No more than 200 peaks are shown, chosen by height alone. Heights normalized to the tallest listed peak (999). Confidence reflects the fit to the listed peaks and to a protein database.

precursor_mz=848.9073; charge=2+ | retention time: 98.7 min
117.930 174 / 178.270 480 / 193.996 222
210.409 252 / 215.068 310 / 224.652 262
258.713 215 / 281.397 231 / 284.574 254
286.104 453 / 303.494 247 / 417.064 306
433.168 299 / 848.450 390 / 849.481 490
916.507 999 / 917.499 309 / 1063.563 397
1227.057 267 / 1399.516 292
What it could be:
1. [+27.9949]-EGAFSNFPISEETIK [possible, 40%]
Measured neutral mass: 1695.800 Da
Fragment annotation: 215.07 = b2+, 286.10 = b3+, 433.17 = b4+, 916.51 = y8+, 1063.56 = y9+

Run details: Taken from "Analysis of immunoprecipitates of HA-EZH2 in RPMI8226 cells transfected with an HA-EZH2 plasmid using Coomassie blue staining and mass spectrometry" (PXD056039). The sample comes from Homo sapiens. Sample conditions: strain: RPMI8226; material: myeloma cell line immunoprecipitate; genotype: transfected with HA-EZH2 plasmid; treatment: anti-HA immunoprecipitation (bait HA-EZH2); extract: anti-HA immunoprecipitate, SDS-PAGE gel band, trypsin digest. Protein digestion was performed with trypsin. Spectra from LTQ Orbitrap, fragmentation method HCD.